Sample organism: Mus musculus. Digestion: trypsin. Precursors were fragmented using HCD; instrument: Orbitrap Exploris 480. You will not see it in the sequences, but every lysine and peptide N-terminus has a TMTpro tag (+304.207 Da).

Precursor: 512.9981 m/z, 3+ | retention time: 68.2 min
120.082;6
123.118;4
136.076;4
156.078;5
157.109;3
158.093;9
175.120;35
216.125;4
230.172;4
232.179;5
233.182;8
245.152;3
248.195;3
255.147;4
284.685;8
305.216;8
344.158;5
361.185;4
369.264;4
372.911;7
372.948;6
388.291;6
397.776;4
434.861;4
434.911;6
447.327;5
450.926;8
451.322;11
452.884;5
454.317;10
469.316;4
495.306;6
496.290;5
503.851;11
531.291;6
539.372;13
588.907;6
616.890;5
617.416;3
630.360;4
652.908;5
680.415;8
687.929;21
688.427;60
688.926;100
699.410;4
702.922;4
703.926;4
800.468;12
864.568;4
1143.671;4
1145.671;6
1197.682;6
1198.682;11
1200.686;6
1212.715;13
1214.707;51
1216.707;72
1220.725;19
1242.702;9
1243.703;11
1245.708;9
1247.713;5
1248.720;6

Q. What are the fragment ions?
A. 175.120 y1 | 361.185 y3 | 531.291 y5 | 630.360 y6 | 800.468 y8 | 369.264 b1^2+ | 397.776 b2^2+ | 454.317 b3^2+ | 503.851 b4^2+ | 539.372 b5^2+ | 588.907 b6^2+ | 617.416 b7^2+ | 157.109 y1-H2O | 158.093 y1-NH3 | 344.158 y3-NH3 | 305.216 intact tag

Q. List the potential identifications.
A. KGLVAVGER
Probability correct: 99%
Not ruled out: none found

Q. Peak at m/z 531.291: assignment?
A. m/z 531.291: y5, the last 5 residues (AVGER), charge 1+.

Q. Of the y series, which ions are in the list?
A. y1, y3, y5, y6 and y8.